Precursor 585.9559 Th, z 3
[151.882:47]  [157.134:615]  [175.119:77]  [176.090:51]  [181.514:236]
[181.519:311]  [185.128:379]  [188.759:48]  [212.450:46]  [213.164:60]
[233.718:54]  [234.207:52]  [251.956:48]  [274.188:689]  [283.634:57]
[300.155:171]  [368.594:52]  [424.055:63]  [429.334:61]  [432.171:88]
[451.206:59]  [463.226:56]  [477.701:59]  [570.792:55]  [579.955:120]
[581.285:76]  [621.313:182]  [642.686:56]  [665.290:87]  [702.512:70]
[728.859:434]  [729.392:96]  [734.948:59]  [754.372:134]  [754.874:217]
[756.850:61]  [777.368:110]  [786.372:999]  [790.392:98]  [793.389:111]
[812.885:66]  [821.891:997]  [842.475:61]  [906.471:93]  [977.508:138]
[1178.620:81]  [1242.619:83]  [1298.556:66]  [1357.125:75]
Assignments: y1+ at 175.119, y2+ at 274.188, y5+ at 665.290, y6+ at 793.389, y7+ at 906.471, y8+ at 977.508, y9++ at 570.792, y10++ at 621.313, y12++ at 728.859, y13++ at 786.372, y14++ at 821.891, b2+ at 185.128, b3+ at 300.155, y6-CH4SO+ at 729.392, y7-CH4SO+ at 842.475, y13-CH4SO++ at 754.372, y13-H2O++ at 777.368, y14-H2O++ at 812.885, a2+ at 157.134, parent-H2O+++ at 579.955, int(DSQT) at 432.171, y13-CH4SO++ isotope at 754.874
Candidates, best first:
  LADSQTYALKEM[+15.9949]DVR - 99%
Elemental formula: C74H122N20O27S; Mass error: -2.9 ppm; Matched intensity: 74%; Cleavages seen: 11 of 14; From protein: non-specific serine/threonine protein kinase (CHLRE_12g560350v5, A0A2K3D5H6); Taxon: Chlamydomonas reinhardtii; Residues the ladder does not order: S4-Q5, E11-D13

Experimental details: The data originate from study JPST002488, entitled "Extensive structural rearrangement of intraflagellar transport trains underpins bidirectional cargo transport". Sample source (organism): Chlamydomonas reinhardtii. The sample was digested using trypsin. Note that the instrument was Orbitrap Eclipse.